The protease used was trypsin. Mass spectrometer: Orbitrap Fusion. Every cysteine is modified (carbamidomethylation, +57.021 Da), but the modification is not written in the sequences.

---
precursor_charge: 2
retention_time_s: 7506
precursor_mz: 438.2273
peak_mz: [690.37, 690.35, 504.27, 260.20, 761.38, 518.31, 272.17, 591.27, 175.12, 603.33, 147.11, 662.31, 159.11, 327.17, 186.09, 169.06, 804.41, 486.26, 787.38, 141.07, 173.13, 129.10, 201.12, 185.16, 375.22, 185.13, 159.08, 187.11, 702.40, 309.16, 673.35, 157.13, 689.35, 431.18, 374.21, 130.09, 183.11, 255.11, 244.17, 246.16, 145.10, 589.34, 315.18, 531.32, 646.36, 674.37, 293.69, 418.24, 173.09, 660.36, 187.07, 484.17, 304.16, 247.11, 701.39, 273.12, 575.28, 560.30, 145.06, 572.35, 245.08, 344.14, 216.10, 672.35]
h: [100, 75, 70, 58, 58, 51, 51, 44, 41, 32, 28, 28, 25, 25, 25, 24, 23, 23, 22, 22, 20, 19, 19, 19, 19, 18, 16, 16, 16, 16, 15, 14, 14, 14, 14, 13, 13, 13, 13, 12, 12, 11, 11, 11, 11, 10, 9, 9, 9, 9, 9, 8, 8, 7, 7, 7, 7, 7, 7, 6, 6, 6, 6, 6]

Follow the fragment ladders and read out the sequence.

The precursor ion (m/z 438.2273, charge 2+) has a neutral mass of 874.440 Da.

y series from the C-terminal end, starting value H2O + H+ (19.018):
y1 147.11: +128.09 = K
y2 260.20: +113.09 = L/I
y3 375.22: +115.02 = D
y4 504.27: +129.05 = E
y5 603.33: +99.06 = V
y6 690.37: +87.04 = S
y7 804.41: +114.04 = N
Delta mass, final y ion to intact peptide (MH+): 71.04 = A

For the b series, read from the N-terminus and start from a proton (1.007):
b2 186.09: +185.08 = a gap that could be A + N, or G + Q
b3 273.12: +87.03 = S

Peptide matched to the spectrum: ANSVEDLK, computed mass 874.440 Da. The steps do not tell L from I, so the letters chosen there are not shown by the ladders.

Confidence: firm
What each peak is: y1-H2O at 129.10; y1-NH3 at 130.09; y1 at 147.11; b2-NH3 at 169.06; b2 at 186.09; b3-H2O at 255.11; y2 at 260.20; b3 at 273.12; int VED at 344.14; y3 at 375.22; int SVED at 431.18; y4-H2O at 486.26; y4 at 504.27; y5 at 603.33; y6-H2O at 672.35; y6-NH3 at 673.35; y6 at 690.37; y7-NH3 at 787.38; y7 at 804.41